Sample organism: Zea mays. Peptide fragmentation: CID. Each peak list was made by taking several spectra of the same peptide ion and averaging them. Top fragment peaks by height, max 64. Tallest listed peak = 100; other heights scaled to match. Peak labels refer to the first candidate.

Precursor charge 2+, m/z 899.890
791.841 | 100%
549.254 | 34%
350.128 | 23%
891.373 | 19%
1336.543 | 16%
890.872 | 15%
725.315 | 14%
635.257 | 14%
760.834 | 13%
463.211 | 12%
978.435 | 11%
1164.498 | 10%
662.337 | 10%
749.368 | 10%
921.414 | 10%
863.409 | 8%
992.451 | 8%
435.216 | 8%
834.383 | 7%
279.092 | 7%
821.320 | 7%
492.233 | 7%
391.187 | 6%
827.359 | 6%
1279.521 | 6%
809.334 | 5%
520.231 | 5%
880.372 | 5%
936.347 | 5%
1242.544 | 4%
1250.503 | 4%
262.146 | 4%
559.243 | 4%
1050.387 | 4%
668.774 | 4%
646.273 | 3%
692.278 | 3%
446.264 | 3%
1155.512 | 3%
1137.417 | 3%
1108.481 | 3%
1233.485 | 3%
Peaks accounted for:
- y2, 262.15
- y3, 391.19
- y4, 492.23
- y5, 549.25
- y6, 662.34
- y7, 749.37
- y8, 863.41
- y9, 978.44
- y11, 1164.50
- y12, 1279.52
- y13, 1336.54
- y13^2+, 668.77
- y14^2+, 725.32
- y15^2+, 760.83
- b2, 279.09
- b3, 350.13
- b4, 463.21
- b5, 520.23
- b6, 635.26
- b7, 692.28
- b8, 821.32
- b9, 936.35
- b10, 1050.39
- b11, 1137.42
- b12, 1250.50
- y16-H2O^2+, 809.33
- a4, 435.22
- p-H2O^2+, 890.87
- p-H2O^2+ isotope, 891.37
Call: YDALGDGEDNSIGTESR
P(correct): 99%
Other candidates: none in contention
Modified residues: none
Chemical formula: C72H111N21O33
Explained intensity: 64%